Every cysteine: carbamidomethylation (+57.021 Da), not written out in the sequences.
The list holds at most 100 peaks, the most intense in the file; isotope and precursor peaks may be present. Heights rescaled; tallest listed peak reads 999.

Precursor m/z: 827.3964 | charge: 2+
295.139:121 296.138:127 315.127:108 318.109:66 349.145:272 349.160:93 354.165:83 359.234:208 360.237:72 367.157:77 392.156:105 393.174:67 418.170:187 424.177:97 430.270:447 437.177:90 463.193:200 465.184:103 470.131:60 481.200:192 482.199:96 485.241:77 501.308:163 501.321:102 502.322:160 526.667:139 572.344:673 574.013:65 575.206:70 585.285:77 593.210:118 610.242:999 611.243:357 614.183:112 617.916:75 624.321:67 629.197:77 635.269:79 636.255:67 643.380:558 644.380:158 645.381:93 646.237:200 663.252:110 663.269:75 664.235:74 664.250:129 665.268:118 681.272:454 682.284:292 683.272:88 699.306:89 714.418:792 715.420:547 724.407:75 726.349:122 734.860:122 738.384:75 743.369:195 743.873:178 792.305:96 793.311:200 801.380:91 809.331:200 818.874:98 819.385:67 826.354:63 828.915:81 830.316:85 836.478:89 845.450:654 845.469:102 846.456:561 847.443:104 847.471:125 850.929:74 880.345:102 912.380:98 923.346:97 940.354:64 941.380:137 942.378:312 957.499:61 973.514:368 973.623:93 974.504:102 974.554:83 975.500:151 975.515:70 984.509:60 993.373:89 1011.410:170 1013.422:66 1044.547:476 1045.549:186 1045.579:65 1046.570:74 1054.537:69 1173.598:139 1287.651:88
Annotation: 315.127 [internal NEA]; 349.145 [b4-H2O]; 359.234 [y3]; 360.237 [y3 iso1]; 367.157 [b4]; 430.270 [y4]; 463.193 [b5-H2O]; 481.200 [b5]; 482.199 [b5 iso1]; 501.308 [y5]; 572.344 [y6]; 593.210 [b6-NH3]; 610.242 [b6]; 611.243 [b6 iso1]; 643.380 [y7]; 644.380 [y7 iso1]; 645.381 [y7 iso2]; 663.269 [b7-H2O]; 664.250 [b7-NH3]; 681.272 [b7]; 714.418 [y8]; 715.420 [y8 iso1]; 734.860 [y15-NH3(2+)]; 743.369 [y15(2+)]; 743.873 [y15(2+) iso1]; 792.305 [b8-NH3]; 809.331 [b8]; 818.874 [precursor-NH3(2+)]; 845.469 [y9]; 923.346 [b9-NH3]; 973.514 [y10]; 1011.410 [b10]; 1044.547 [y11]; 1045.549 [y11 iso1]; 1173.598 [y12]; 1287.651 [y13]
Likeliest peptide: [-17.0265]-QGPTNEAQMAAAAALAR
Probability correct: 99%
Modifications: cyclisation to pyroglutamate on the N-terminus | Chemical formula: C68H112N22O24S | Error: -9.6 ppm | Share of listed intensity explained: 55% | Backbone bonds with an ion: 12 of 16 | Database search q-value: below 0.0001 | Neutral mass: 1652.778 Da | Order not fixed by the main ion series: Q1-G2, P3-T4, L15-R17

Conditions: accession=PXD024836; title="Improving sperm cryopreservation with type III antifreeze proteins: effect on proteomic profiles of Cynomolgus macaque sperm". Sample conditions: organism: Macaca fascicularis; material: sperm. Peptides were generated by digestion with trypsin. Acquisition was done on timsTOF Pro.